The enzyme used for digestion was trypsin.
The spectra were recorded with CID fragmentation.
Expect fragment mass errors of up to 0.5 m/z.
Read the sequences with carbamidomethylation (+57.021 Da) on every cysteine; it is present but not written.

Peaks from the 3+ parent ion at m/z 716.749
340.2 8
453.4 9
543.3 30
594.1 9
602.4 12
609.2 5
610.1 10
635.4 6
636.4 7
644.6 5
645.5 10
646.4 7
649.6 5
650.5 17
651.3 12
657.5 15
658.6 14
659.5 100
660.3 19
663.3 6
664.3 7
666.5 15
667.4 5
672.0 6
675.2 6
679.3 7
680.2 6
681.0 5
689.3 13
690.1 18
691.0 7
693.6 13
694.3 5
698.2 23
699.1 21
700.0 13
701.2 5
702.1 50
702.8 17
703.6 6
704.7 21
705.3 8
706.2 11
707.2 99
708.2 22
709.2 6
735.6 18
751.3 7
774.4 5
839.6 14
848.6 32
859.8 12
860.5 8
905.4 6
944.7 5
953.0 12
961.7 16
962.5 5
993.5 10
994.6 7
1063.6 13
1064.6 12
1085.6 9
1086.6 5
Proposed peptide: IILLPEPWTPESGLVTAALK
Est. probability: 0.90
Could also be: n/a
Explained intensity: 23%
Fragment ions:
- y6, 602.4
- y11, 1085.6
- y11(2+), 543.3
- y12(2+), 594.1
- y14(2+), 735.6
- y16(2+), 848.6
- y18(2+), 961.7
- b3, 340.2
- b4, 453.4
- b6, 679.3
- b9, 1063.6
- b11(2+), 645.5
- b12(2+), 689.3
- y16-18(2+), 839.6
- b11-18(2+), 636.4
- y11 M+1, 1086.6